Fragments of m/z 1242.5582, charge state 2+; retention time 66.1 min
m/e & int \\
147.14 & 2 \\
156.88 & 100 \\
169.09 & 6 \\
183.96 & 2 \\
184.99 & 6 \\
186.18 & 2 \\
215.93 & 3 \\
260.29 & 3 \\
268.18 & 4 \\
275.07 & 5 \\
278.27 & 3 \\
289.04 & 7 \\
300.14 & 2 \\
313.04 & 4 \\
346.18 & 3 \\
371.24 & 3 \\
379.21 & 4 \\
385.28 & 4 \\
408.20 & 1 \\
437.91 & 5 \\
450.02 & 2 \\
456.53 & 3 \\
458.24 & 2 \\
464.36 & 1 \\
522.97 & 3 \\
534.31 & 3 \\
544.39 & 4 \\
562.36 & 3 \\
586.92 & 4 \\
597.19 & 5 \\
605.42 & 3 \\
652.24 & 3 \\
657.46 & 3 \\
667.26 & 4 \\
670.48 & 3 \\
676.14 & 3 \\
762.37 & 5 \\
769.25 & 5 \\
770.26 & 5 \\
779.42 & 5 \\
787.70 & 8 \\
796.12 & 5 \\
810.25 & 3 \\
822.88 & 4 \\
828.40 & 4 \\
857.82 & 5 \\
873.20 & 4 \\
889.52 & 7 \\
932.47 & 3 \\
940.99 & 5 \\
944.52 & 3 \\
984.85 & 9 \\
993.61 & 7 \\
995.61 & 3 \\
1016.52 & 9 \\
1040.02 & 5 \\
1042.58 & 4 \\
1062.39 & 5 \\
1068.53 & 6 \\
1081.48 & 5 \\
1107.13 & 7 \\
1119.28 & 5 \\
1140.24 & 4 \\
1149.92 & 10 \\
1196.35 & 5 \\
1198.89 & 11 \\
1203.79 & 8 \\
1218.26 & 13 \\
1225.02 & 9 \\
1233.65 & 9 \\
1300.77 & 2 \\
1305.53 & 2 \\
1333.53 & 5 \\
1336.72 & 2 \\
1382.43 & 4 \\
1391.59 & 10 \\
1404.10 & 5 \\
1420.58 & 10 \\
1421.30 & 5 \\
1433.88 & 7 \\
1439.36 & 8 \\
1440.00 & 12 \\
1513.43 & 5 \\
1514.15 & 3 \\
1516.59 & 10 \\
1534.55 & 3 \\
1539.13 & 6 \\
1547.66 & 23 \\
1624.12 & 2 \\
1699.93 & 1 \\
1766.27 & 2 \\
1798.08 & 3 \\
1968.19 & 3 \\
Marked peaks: [(147.14, "y1 +K"), (275.07, "y2 +K"), (534.31, "y4 +MQ"), (1534.55, "y12"), (184.99, "b2 +AL"), (787.70, "b8"), (1516.59, "y12-H2O"), (670.48, "b7-H2O"), (769.25, "b8-H2O"), (932.47, "b9-H2O"), (156.88, "a2"), (1233.65, "precursor-H2O 2+")]
Best candidate: ALAEDSTVYEYDSVYDEMQKK, 99%
Modified residues: none | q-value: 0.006 | Organism: Mus musculus | Precursor neutral mass: 2483.102 Da

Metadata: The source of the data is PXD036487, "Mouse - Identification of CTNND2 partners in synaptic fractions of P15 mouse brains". The analysed material came from Mus musculus. Experimental condition: strain: Swiss; material: brain synaptic membrane fraction; time: postnatal day 15. Digested with trypsin. Run on Orbitrap Fusion, fragmented with HCD. Fragment tolerance: 0.5 m/z.